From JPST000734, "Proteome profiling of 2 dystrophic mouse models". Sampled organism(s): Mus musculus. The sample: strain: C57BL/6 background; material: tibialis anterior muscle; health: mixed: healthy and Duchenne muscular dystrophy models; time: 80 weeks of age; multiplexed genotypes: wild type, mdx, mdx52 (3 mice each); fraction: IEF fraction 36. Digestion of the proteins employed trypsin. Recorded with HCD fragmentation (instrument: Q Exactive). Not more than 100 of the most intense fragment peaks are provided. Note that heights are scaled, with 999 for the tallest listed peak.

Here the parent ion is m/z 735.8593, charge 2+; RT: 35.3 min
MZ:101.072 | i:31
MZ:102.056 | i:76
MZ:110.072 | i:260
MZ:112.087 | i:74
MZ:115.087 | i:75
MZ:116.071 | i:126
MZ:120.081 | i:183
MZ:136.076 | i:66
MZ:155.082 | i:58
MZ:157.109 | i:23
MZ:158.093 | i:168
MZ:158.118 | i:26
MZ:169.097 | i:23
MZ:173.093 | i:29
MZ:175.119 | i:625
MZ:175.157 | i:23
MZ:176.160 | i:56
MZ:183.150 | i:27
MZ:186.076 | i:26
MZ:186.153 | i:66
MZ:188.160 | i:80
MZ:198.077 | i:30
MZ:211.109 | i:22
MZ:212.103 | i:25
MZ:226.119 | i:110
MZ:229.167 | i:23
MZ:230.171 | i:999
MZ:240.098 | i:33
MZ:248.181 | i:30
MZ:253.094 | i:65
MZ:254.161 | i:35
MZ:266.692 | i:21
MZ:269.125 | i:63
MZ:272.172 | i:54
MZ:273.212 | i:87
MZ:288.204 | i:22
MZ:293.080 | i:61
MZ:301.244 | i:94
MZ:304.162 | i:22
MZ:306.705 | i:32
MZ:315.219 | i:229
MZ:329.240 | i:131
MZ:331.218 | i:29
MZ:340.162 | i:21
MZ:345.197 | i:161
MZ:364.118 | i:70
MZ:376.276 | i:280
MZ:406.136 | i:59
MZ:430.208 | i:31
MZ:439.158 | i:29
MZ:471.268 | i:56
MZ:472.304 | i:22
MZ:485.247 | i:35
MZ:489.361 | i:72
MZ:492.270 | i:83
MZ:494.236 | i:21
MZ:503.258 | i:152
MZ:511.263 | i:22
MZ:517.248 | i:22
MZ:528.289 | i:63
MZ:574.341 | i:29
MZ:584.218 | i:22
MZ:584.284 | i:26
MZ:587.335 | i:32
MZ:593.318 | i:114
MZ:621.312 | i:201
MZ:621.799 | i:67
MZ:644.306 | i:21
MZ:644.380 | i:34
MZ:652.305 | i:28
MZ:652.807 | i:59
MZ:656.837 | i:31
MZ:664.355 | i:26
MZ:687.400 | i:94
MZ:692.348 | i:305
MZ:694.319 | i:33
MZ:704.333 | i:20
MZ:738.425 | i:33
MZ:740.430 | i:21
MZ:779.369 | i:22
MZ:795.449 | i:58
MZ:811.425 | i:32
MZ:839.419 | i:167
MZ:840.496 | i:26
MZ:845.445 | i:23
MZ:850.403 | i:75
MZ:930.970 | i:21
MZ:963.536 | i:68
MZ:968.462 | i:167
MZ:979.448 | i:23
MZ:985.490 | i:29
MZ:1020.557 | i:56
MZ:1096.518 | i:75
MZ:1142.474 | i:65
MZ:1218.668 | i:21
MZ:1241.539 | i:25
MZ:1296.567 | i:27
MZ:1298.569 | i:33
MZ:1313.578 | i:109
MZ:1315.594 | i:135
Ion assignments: 175.119: y1, 304.162: y2, 503.258: y4, 779.369: y6, 850.403: y7, 979.448: y8, 1142.474: y9, 329.240: b1, 492.270: b2, 621.312: b3, 692.348: b4, 839.419: b5, 968.462: b6, 1096.518: b7, 157.109: y1-H2O, 158.093: y1-NH3, 485.247: y4-H2O, 301.244: a1, 593.318: a3, 664.355: a4, 811.425: a5, 364.118: internal-M(diox)EA, 101.072: imm Q, 102.056: imm E, 112.087: imm R-NH3, 120.081: imm F, 230.171: cleaved tag
Ranked matches:
1) (tmt)-VM(diox)EAFEQAER [90%]
Modifications: a TMT 6/10/11-plex tag on the N-terminus and dioxidation on M2
Precursor mass error: +1.2 ppm
Matched intensity: 51%
Bonds covered: 9 of 9
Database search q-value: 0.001
Taxon: Mus musculus
Neutral mass: 1469.704 Da